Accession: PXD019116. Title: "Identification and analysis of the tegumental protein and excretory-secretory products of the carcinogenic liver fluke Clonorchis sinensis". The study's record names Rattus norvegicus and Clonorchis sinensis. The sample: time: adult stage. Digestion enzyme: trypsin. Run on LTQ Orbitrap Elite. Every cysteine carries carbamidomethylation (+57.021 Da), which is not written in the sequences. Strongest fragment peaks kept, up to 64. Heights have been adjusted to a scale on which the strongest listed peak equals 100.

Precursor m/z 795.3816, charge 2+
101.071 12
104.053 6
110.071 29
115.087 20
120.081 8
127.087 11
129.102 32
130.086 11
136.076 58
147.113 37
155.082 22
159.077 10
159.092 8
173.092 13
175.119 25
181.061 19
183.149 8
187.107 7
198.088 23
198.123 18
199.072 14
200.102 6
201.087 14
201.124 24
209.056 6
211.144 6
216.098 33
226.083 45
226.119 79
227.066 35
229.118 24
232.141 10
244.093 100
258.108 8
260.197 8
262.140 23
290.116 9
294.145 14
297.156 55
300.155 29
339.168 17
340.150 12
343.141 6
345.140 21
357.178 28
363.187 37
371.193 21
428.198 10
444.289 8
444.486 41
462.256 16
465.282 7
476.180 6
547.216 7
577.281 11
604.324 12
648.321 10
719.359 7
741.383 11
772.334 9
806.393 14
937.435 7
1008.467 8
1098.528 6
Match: QDLPQAMSAADVTDK
Reliability: confident
Elemental formula: C65H108N18O26S
Calculated monoisotopic mass: 1588.7403 Da
Precursor mass error: +5.3 ppm
Matched intensity: 48%
Backbone bonds with an ion: 12 of 14
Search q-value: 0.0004
From protein: ADP-ribosylation factor (CSKR_200679, A0A8T1MGT8)
Order not fixed by the main ion series: Q1-D2, P4-Q5
Peak assignments:
101.071 12 a_1+
104.053 6 Imm-M
110.071 29 ?
115.087 20 ?
120.081 8 ?
127.087 11 ?
129.102 32 y_1-H2O+
130.086 11 y_1-NH3+
136.076 58 ?
147.113 37 y_1+
155.082 22 ?
159.077 10 ?
159.092 8 ?
173.092 13 ?
175.119 25 ?
181.061 19 ?
183.149 8 ?
187.107 7 ?
198.088 23 ?
198.123 18 ?
199.072 14 ?
200.102 6 ?
201.087 14 ?
201.124 24 ?
209.056 6 ?
211.144 6 ?
216.098 33 a_2+
226.083 45 b_2-H2O+
226.119 79 ?
227.066 35 b_2-NH3+
229.118 24 ?
232.141 10 ?
244.093 100 b_2+
258.108 8 internal AAD
260.197 8 ?
262.140 23 y_2+
290.116 9 internal AMS
294.145 14 ?
297.156 55 internal PQA
300.155 29 ?
339.168 17 b_3-H2O+
340.150 12 b_3-NH3+
343.141 6 ?
345.140 21 internal SAAD
357.178 28 b_3+
363.187 37 y_3+
371.193 21 ?
428.198 10 internal PQAM
444.289 8 ?
444.486 41 ?
462.256 16 y_4+
465.282 7 ?
476.180 6 ?
547.216 7 ?
577.281 11 y_5+
604.324 12 ?
648.321 10 y_6+
719.359 7 y_7+
741.383 11 ?
772.334 9 ?
806.393 14 y_8+
937.435 7 y_9+
1008.467 8 y_10+
1098.528 6 ?